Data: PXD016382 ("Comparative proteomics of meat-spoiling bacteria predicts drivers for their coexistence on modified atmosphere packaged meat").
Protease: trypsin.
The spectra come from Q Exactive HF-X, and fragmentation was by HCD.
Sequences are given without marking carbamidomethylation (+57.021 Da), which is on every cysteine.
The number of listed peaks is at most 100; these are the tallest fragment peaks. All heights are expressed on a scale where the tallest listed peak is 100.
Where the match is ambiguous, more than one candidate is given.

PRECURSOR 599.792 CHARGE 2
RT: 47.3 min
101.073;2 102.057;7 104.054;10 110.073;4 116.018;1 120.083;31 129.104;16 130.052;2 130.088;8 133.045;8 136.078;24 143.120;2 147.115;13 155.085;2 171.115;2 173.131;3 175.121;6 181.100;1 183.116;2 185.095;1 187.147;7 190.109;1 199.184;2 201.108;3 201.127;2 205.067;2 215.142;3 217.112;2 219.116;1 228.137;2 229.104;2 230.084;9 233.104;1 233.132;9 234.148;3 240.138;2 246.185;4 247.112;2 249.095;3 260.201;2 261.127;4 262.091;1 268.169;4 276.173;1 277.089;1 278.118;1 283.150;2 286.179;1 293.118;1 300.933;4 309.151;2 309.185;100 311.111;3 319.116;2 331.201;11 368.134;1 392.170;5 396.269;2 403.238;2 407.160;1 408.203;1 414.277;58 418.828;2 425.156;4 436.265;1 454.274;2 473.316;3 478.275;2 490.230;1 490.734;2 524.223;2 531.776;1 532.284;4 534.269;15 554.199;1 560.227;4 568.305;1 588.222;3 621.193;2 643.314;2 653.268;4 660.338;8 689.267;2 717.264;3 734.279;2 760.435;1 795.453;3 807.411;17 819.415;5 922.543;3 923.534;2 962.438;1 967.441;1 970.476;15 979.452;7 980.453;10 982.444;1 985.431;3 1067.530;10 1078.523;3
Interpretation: MPYFQEIDR
Confidence: very high
Other contenders: -
Monoisotopic mass: 1197.5488 Da
Cleavages seen: 7 of 8
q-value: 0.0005
Precursor neutral mass: 1197.569 Da
Residues the ladder does not order: I7-D8
Matched peaks: 101.073: imm(Q), 102.057: imm(E), 104.054: imm(M), 120.083: imm(F), 136.078: imm(Y), 175.121: y1, 201.108: a2, 229.104: b2, 392.170: b3, 403.238: y3, 532.284: y4, 534.269: y8++, 643.314: y5-NH3, 660.338: y5, 807.411: y6, 970.476: y7, 1067.530: y8